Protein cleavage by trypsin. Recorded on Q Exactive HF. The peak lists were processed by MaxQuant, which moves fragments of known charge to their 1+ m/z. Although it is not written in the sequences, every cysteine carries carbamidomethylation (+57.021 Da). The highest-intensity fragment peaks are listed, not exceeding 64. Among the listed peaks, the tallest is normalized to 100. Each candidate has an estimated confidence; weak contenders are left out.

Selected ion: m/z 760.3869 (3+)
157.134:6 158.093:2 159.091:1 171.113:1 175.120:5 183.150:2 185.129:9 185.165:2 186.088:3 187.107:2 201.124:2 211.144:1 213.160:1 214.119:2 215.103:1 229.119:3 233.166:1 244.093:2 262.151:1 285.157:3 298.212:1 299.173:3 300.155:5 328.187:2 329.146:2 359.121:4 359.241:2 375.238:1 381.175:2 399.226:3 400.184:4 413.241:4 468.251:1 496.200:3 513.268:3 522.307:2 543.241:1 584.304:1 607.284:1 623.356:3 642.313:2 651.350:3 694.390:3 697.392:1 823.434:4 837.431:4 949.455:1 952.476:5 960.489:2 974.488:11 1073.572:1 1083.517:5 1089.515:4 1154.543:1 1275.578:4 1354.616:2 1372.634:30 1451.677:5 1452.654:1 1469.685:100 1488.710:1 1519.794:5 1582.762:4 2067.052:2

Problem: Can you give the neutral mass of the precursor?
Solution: From (m/z − 1.00728) × 3 we get 2278.139 Da.

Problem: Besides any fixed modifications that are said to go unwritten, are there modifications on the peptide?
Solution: No, there is none to report.

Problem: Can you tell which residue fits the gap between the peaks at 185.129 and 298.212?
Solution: The two peaks differ by 113.083; this matches leucine or isoleucine (L/I), residue mass 113.084.

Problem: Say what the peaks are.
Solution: 157.134 a2; 158.093 y1-NH3; 159.091 Imm-W; 175.120 y1; 183.150 internal LP-CO; 185.129 b2; 186.088 internal NA; 187.107 internal DV-CO; 201.124 internal LD-CO; 211.144 internal LP; 214.119 internal VN; 215.103 internal DV; 229.119 internal LD; 285.157 internal VNA; 298.212 b3; 299.173 internal NAL; 300.155 internal ALD; 328.187 internal LDV; 329.146 internal DVN; 359.241 y3; 381.175 internal PPAD; 399.226 internal ALDV; 400.184 internal DVNA; 413.241 b4; 651.350 y5; 697.392 b7; 837.431 y6; 974.488 y7; 1089.515 y8; 1275.578 y10; 1354.616 y11-H2O; 1372.634 y11; 1451.677 y12-H2O; 1452.654 y12-NH3; 1469.685 y12; 1582.762 y13

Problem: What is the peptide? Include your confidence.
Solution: LALDVNALPPADDHWYEALR
Match confidence: 0.99